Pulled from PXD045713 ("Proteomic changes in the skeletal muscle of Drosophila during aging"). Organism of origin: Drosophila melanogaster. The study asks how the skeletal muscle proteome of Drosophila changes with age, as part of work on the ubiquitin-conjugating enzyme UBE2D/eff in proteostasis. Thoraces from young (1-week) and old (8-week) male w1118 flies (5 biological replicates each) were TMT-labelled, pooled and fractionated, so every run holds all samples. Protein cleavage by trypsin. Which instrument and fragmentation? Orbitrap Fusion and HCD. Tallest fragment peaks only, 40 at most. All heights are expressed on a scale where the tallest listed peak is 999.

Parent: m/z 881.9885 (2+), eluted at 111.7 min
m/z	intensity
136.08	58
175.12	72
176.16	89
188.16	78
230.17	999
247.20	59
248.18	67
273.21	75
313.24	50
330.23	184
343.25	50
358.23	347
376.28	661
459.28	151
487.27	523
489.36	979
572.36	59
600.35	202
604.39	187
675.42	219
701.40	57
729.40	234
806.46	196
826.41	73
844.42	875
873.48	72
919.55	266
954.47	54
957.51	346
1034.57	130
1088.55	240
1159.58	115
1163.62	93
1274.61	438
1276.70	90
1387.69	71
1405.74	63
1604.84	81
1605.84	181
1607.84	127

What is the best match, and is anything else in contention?
#1 (+229.16)-QELEDLMADIK(+229.16) (99%)

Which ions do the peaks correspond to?
  230.17 whole tag
  330.23 a1
  358.23 b1
  376.28 y1
  459.28 a2
  487.27 b2
  489.36 y2
  572.36 a3
  600.35 b3
  604.39 y3
  675.42 y4
  701.40 a4
  729.40 b4
  806.46 y5
  826.41 b5-H2O
  844.42 b5
  873.48 parent-NH3++
  919.55 y6
  957.51 b6
  1034.57 y7
  1088.55 b7
  1159.58 b8
  1163.62 y8
  1274.61 b9
  1276.70 y9
  1387.69 b10
  1405.74 y10